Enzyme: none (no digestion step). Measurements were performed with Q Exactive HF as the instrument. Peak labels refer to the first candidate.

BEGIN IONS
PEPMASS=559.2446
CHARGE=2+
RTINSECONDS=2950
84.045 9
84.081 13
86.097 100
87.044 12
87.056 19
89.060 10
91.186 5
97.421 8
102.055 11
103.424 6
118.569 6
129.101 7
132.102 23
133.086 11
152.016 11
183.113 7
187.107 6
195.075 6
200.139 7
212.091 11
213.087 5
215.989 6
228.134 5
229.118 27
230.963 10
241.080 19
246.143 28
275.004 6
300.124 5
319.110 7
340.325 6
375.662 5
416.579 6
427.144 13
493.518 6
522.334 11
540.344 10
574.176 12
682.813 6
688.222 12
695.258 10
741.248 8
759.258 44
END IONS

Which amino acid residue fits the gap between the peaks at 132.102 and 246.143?
The gap amounts to 114.041; the matching residue is asparagine (N) at residue mass 114.043.

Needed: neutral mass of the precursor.
1116.475 Da, from (m/z − 1.00728) × 2.

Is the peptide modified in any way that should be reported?
Yes, the peptide has cyclisation to pyroglutamate on the N-terminus and oxidation on M5.

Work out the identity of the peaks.
132.102: y1 +L | 246.143: y2 +N | 241.080: b2 +[Gln->pyro-Glu]-QE | 427.144: b4 +EG | 574.176: b5 +M[Oxidation] | 688.222: b6 +N | 759.258: b7 +A | 228.134: y2-H2O | 229.118: y2-NH3 | 695.258: b7-CH4SO | 741.248: b7-H2O | 84.045: a1 | 213.087: a2 | 86.097: imm. L/I | 87.056: imm. N | 102.055: imm. E

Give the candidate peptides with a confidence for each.
1. [Gln->pyro-Glu]-QEEGM[Oxidation]NAINL	high, 99%

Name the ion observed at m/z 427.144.
m/z 427.144 = b4; the first 4 residues (QEEG), charge 1+.

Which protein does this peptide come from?
Alpha-parvin (PARVA, Q9NVD7), residues 50 to 59.